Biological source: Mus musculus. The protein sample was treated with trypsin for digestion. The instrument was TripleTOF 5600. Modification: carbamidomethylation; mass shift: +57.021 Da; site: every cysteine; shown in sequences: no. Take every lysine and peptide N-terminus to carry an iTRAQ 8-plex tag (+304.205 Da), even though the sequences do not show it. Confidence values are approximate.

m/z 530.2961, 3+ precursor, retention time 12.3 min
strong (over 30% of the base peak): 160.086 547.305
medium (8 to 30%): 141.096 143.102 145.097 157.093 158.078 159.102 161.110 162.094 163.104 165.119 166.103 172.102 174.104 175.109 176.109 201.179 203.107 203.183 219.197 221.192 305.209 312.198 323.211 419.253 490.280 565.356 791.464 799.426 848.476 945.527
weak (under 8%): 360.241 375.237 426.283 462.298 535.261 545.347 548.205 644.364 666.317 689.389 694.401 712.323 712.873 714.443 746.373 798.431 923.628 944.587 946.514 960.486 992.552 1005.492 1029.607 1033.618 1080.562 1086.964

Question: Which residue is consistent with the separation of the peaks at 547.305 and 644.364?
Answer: The distance between the peaks is 97.059, which fits the residue mass of proline (P), 97.053.

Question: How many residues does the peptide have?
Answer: The peptide has 12 residues.

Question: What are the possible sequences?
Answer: {"GGAGPPGPEGGK": "confident, 99%"}

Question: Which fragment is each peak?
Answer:
  305.209 whole tag
  419.253 b2
  462.298 a3
  547.305 b4
  565.356 y3
  644.364 b5
  694.401 y4
  798.431 b7
  848.476 y6
  945.527 y7